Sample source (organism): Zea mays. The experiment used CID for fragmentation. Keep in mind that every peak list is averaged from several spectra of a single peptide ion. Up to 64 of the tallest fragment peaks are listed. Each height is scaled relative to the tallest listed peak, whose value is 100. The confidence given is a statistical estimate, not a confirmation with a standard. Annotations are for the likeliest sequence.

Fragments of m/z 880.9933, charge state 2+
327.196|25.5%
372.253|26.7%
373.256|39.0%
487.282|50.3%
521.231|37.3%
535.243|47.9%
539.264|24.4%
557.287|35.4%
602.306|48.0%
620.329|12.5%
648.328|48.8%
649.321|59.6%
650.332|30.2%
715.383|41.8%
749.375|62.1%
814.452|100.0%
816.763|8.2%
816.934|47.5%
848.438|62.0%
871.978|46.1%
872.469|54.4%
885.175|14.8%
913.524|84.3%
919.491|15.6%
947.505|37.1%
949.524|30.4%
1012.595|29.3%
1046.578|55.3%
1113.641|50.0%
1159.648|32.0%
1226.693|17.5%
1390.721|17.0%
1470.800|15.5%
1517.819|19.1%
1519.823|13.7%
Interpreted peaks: 372.253 (y3 +KPK), 487.282 (y4 +D), 602.306 (y5 +D), 715.383 (y6 +I), 814.452 (y7 +V), 913.524 (y8 +V), 1012.595 (y9 +V), 1113.641 (y10 +T), 1226.693 (y11 +I), 816.934 (y15^2), 535.243 (b5), 648.328 (b6 +I), 749.375 (b7 +T), 848.438 (b8 +V), 947.505 (b9 +V), 1046.578 (b10 +V), 1159.648 (b11 +I), 1517.819 (b14 +DDK), 620.329 (a6), 871.978 (parent-H2O^2), 872.469 (parent-NH3^2)
Call: KYGADITVVVIDDKPK - confident
Elemental formula: C80H133N19O25
Theoretical neutral mass: 1759.9720 Da